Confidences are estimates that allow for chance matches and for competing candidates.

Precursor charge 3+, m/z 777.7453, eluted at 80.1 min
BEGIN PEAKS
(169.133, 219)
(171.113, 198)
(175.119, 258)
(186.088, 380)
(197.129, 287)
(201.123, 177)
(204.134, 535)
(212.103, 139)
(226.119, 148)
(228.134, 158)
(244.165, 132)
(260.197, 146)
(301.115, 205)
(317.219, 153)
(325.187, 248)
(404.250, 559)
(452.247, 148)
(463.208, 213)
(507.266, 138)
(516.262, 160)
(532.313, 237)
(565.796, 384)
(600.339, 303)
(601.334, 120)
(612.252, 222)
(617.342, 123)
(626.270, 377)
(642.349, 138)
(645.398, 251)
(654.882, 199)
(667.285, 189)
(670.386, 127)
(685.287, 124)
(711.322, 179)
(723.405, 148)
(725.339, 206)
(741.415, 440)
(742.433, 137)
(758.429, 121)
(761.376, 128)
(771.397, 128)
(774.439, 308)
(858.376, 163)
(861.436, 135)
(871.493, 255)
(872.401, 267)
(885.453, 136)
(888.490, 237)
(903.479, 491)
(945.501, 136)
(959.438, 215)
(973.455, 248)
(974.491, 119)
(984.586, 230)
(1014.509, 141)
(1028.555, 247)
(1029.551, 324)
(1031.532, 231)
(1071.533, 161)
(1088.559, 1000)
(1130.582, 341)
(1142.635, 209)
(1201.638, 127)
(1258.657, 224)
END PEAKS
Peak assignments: y2+ 204.134; y3+ 317.219; y4+ 404.250; y5+ 532.313; y6+ 645.398; y7+ 774.439; y8+ 903.479; y8++ 452.247; y9+ 1031.532; y9++ 516.262; y10+ 1088.559; y11+ 1201.638; y11++ 601.334; y12+ 1258.657; b2+ 197.129; b7+ 670.386; b8+ 741.415; b9+ 888.490; b10+ 945.501; b12+ 1130.582; y8-H2O+ 885.453; y9-NH3+ 1014.509; y9-H2O++ 507.266; y10-NH3+ 1071.533; b8-H2O+ 723.405; a2+ 169.133; int(GL) 171.113; int(GQ) 186.088; int(VT) 201.123; int(GLG) 228.134
Interpretation: VPVSSVTAFGQGLGQEELQSLGK
Confidence: near certain, 99%
Calculated mass: 2330.2118 Da | Matched intensity: 54% | Cleavages seen: 16 of 22 | Observed mass: 2330.214 Da

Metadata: The biological material was derived from Ectocarpus siliculosus. The sample: strain: Ec32; material: histones from isolated nuclei; extract: acid-extracted histones, SDS-PAGE gel band, protease digest. Proteins were proteolysed with trypsin. Instrument: Q Exactive HF-X, HCD.